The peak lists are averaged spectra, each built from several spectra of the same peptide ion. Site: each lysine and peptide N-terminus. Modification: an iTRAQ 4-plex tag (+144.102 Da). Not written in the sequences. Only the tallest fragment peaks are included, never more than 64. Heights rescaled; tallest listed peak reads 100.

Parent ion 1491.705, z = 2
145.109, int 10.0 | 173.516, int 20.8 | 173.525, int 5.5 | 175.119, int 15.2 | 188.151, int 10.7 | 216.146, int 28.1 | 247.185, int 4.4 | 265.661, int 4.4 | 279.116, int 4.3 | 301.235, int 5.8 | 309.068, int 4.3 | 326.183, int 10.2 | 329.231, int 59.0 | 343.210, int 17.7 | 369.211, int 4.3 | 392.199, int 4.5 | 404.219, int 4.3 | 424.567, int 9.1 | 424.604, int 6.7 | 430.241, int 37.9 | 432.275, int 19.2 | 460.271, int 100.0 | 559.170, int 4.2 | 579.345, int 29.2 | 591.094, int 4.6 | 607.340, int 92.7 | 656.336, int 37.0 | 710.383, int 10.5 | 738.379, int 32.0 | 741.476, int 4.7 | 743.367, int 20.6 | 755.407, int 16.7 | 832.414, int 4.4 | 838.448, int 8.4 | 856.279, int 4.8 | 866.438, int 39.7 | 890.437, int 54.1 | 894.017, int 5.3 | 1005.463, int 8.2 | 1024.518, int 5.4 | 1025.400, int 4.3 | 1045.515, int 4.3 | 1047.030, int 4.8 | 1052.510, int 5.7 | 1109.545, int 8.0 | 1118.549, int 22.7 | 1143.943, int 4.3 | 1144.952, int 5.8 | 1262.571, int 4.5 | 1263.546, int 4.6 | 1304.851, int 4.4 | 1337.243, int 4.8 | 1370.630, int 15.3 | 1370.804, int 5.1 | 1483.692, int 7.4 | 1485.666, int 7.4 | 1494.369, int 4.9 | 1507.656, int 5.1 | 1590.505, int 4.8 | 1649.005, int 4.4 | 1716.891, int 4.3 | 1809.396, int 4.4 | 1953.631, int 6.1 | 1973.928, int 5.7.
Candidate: ALMFMQWGQFIDHDLDFSPESPAR, probability 99%
Calculated monoisotopic mass: 2981.3962 Da
Matched intensity: 78%
Residues the ladder does not order: Q9-I11, H13-D14, P19-E20, P22-A23
What each peak is: 175.12: y1; 343.21: y3; 430.24: y4; 656.34: y6; 743.37: y7; 890.44: y8; 1005.46: y9; 1118.55: y10; 1370.63: y12; 1485.67: y13; 216.15: b1; 329.23: b2; 460.27: b3; 607.34: b4; 738.38: b5; 866.44: b6; 1052.51: b7; 1109.55: b8; 326.18: y3-NH3; 188.15: a1; 301.24: a2; 432.28: a3; 579.35: a4; 710.38: a5; 838.45: a6; 1024.52: a7; 279.12: int(MF); 392.20: int(LMF); 145.11: cleaved tag

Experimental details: Sampled organism(s): Plasmodium falciparum. Fragmentation was carried out by HCD.